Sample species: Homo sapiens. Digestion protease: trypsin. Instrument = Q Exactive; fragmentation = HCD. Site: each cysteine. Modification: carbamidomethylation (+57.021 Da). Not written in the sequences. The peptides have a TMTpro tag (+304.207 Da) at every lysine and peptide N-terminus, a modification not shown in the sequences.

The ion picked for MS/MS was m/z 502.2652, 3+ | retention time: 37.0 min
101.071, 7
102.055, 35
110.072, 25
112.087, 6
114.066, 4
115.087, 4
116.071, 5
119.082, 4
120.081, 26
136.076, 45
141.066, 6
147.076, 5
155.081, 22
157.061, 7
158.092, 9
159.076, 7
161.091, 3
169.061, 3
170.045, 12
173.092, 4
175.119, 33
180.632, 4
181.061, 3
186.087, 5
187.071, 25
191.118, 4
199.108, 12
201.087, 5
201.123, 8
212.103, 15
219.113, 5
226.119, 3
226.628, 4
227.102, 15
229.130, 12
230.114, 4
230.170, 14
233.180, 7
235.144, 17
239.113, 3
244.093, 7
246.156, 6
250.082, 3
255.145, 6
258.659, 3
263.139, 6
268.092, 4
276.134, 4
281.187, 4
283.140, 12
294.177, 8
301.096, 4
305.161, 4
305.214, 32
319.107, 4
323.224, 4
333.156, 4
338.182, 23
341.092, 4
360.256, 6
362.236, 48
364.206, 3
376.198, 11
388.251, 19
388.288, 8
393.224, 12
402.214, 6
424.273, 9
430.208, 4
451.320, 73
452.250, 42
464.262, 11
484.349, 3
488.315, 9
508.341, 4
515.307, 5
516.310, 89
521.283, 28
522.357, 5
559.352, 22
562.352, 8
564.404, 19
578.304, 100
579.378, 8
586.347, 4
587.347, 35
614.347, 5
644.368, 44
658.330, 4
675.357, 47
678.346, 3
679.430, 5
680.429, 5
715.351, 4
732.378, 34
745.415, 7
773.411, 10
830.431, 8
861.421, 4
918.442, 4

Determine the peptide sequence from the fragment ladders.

Precursor record: m/z 502.2652 | charge 3+ | neutral mass 1503.774 Da.

The y-ion series, read from the C-terminus, with a start of 19.018 (water plus a proton):
y1 175.119: +156.101 = R
y2 246.156: +71.037 = A
y3 393.224: +147.068 = F
y4 464.262: +71.038 = A
y5 521.283: +57.021 = G
y6 578.304: +57.021 = G
y7 675.357: +97.053 = P
y8 732.378: +57.021 = G
y9 861.421: +129.043 = E
y10 918.442: +57.021 = G
Gap between the last y ion and the whole peptide (MH+): 586.34 = an unresolved gap

b series (read from the N-terminus; start 1.007, a proton):
b1 362.236: +361.229 = G with the terminal +304.21
b3 516.310: +154.074 = a gap, perhaps G + P
b4 587.347: +71.037 = A
b5 644.368: +57.021 = G
b6 773.411: +129.043 = E
b7 830.431: +57.020 = G

Together the steps give G(154.074 Da)AGEGPGGAFAR, with each open stretch written as its mass.

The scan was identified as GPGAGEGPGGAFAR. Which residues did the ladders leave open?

- PG: calculated 154.074, observed 154.074
Its calculated mass is 1503.775 Da, and the precursor gives 1503.774.

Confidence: 99%
Fragment assignments:
mz,ion
175.119,y1
246.156,y2
393.224,y3
464.262,y4
521.283,y5
578.304,y6
675.357,y7
338.182,y7^2
732.378,y8
861.421,y9
918.442,y10
362.236,b1
516.310,b3
587.347,b4
644.368,b5
773.411,b6
830.431,b7
158.092,y1-17
229.130,y2-17
376.198,y3-17
658.330,y7-17
715.351,y8-17
488.315,a3
559.352,a4
745.415,a6
155.081,int PG
159.076,int GE-28
169.061,int GE-18
186.087,int GAG
187.071,int GE
191.118,int AF-28
212.103,int GPG
219.113,int AF
226.119,int PGA
244.093,int GEG
276.134,int GAF
283.140,int PGAG
333.156,int GGAF
430.208,int PGGAF
102.055,E immonium
112.087,R-17 immonium
120.081,F immonium
305.214,intact tag